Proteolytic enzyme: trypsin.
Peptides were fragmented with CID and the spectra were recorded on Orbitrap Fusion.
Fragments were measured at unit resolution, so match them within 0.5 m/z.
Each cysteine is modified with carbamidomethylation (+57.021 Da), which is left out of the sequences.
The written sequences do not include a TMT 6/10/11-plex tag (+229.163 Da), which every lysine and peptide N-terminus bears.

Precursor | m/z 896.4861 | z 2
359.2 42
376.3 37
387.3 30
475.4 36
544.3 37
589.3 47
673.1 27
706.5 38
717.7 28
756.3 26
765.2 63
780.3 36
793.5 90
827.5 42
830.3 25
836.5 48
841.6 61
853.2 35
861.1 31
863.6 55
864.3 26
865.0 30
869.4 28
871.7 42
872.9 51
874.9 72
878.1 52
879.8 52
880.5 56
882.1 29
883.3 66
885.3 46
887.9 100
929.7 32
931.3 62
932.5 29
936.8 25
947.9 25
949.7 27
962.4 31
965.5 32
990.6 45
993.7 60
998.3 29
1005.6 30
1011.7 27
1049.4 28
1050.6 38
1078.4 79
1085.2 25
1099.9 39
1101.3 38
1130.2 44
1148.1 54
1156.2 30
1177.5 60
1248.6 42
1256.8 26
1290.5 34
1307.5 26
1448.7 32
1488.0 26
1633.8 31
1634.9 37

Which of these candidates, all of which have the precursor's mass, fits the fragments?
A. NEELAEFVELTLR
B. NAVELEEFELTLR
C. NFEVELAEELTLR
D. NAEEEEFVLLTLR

Option D.

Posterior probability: 99%
Ions assigned: 990.6: y8; 1248.6: y10; 1448.7: y12; 544.3: b3; 673.1: b4; 931.3: b6; 1078.4: b7; 1177.5: b8; 1290.5: b9; 387.3: a2; 932.5: b6 13C